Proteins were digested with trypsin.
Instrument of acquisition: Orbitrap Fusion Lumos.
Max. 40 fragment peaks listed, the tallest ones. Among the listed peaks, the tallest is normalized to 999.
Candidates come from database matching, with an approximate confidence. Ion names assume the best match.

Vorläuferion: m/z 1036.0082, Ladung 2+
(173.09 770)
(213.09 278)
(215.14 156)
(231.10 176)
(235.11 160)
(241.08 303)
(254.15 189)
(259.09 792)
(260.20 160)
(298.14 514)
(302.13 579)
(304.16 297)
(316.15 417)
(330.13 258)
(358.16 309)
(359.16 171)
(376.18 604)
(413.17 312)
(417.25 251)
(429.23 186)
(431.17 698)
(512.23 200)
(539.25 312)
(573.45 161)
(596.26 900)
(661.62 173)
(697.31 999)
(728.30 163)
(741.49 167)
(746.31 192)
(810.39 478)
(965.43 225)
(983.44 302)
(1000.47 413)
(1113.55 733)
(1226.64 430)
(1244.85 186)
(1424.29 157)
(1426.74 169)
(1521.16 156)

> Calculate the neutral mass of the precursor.
The expression (m/z − 1.00728) × 2 evaluates to 2070.002 Da.

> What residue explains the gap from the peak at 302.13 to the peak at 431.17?
Observed 129.04, residue mass 129.04, matched to glutamate (E).

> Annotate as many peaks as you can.
y3+ at 376.18 | y4+ at 539.25 | y5+ at 596.26 | y6+ at 697.31 | y7+ at 810.39 | y8+ at 1000.47 | y9+ at 1113.55 | y10+ at 1226.64 | y12+ at 1426.74 | b2+ at 173.09 | b3+ at 302.13 | b4+ at 431.17 | b7+ at 746.31 | y3-NH3+ at 359.16 | y8-NH3+ at 983.44 | b4-H2O+ at 413.17 | b5-H2O+ at 512.23 | b7-H2O+ at 728.30 | int. LT at 215.14 | int. EE-CO at 231.10 | int. EE-H2O at 241.08 | int. EE at 259.09 | int. VDT-H2O at 298.14 | int. LW(+3.99) at 304.16 | int. VDT at 316.15 | int. AEE at 330.13 | int. EEV at 358.16 | int. ILW(+3.99) at 417.25 | int. DTVI at 429.23

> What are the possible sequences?
TAEEVDTVILW(+3.99)LTGYNDK - very likely, 90%

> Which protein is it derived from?
DUF2200 domain-containing protein (Fjoh_2830, A5FG23), residues 27 to 44.

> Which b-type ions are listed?
b2, b3, b4 and b7.

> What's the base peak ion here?
The peak at m/z 697.31 belongs to y6+, i.e. the last 6 residues (TGYNDK), charge 1+.